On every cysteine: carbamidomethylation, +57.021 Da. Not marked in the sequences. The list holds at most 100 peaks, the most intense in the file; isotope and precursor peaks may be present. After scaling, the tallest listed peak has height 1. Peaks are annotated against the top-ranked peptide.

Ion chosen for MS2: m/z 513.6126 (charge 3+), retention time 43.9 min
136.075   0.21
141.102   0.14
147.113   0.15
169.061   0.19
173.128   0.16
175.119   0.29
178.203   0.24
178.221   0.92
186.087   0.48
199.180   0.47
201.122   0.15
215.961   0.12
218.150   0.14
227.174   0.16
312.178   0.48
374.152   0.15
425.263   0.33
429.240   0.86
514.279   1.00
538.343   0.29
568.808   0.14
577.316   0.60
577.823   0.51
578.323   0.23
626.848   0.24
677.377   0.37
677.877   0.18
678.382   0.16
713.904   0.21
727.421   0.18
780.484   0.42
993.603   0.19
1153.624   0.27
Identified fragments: 175.119: y1 +R, 312.178: y2 +H, 425.263: y3 +L, 538.343: y4 +L, 780.484: y5 +K[GG], 993.603: y7 +NV, 1153.624: y8 +C, 577.316: y8 2+, 626.848: y9 2+ +V, 677.377: y10 2+ +T, 186.087: b2 +GQ, 568.808: y8-NH3 2+, 169.061: b2-NH3, 173.128: int(TV-CO), 199.180: int(LL-CO), 201.122: int(TV), 227.174: int(LL), 374.152: int(VCN), 677.877: y10 2+ M+1, 678.382: y10 2+ M+2
Putative peptide: GQTVCNVK[GG]LLHR
Reliability: 99%
Next best: none in contention
Chemical formula: C64H111N23O19S
Calculated monoisotopic mass: 1537.8147 Da
Mass error: +0.8 ppm
Share of listed intensity explained: 54%
Cleavages seen: 9 of 11
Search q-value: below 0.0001
Protein: Nuclear pore complex protein Nup205 (NUP205, Q92621)
Position in protein: 1223-1234
Protein's organism: Homo sapiens
Precursor neutral mass: 1537.816 Da

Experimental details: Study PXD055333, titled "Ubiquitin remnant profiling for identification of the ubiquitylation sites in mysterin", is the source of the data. The sample is from Homo sapiens. Conditions of this sample: strain: HEK293T; material: cells; genotype: mysterin RING finger mutant (H4014N) overexpression; extract: K-ε-GG ubiquitin remnant peptide enrichment. The protein sample was treated with trypsin for digestion. Measured on Orbitrap Fusion Lumos (HCD).